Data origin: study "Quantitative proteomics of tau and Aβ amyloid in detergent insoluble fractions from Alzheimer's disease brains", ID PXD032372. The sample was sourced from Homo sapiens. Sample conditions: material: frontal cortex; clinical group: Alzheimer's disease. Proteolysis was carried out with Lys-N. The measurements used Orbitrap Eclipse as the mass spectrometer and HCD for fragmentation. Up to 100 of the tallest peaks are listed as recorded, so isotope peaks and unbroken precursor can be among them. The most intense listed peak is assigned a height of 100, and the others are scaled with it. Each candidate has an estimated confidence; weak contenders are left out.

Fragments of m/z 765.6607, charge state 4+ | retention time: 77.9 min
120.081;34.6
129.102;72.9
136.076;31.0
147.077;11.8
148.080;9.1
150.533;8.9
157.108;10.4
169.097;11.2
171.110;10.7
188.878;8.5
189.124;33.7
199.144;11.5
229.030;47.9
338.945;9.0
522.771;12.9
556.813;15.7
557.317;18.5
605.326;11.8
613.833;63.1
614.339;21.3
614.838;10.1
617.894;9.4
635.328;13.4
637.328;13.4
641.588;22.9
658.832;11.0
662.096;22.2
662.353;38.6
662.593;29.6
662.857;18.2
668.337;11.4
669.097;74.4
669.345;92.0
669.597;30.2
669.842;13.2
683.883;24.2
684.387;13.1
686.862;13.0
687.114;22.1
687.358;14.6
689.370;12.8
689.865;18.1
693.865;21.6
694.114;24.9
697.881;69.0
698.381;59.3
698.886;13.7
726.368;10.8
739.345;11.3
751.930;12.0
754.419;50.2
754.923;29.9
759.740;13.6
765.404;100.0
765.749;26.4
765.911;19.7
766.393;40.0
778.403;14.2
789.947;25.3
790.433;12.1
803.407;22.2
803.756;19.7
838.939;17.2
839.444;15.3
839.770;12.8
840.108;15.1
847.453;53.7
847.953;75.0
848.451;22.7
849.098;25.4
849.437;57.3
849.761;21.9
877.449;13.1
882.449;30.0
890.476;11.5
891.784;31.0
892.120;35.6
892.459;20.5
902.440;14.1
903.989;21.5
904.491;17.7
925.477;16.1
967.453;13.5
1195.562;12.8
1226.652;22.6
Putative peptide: KC(cam)VILRNIDNPALADIYTEHAHQVVVA (prob. 0.90)
Molecular formula: C135H219N39O40S
Theoretical neutral mass: 3058.6022 Da
Precursor mass error: +3.7 ppm
Share of listed intensity explained: 46%
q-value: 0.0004
Assignments: 136.076: immonium Y; 171.110: y2-H2O; 189.124: y2; 556.813: b9++; 557.317: b9++ isotope; 605.326: b10-NH3++; 613.833: b10++; 614.339: b10++ isotope; 614.838: b10++ 2nd isotope; 662.353: b11++; 662.857: b11++ isotope; 689.370: b12-NH3++; 689.865: b12-NH3++ isotope; 697.881: b12++; 698.381: b12++ isotope; 698.886: b12++ 2nd isotope; 754.419: b13++; 754.923: b13++ isotope; 789.947: b14++; 803.407: b21+++; 838.939: b15-NH3++; 839.444: b15-NH3++ isotope; 847.453: b15++; 847.953: b15++ isotope; 848.451: b15++ 2nd isotope; 849.098: b22+++; 849.437: b22+++ isotope; 891.784: b23+++; 892.120: b23+++ isotope; 892.459: b23+++ 2nd isotope; 903.989: b16++; 904.491: b16++ isotope; 1226.652: b10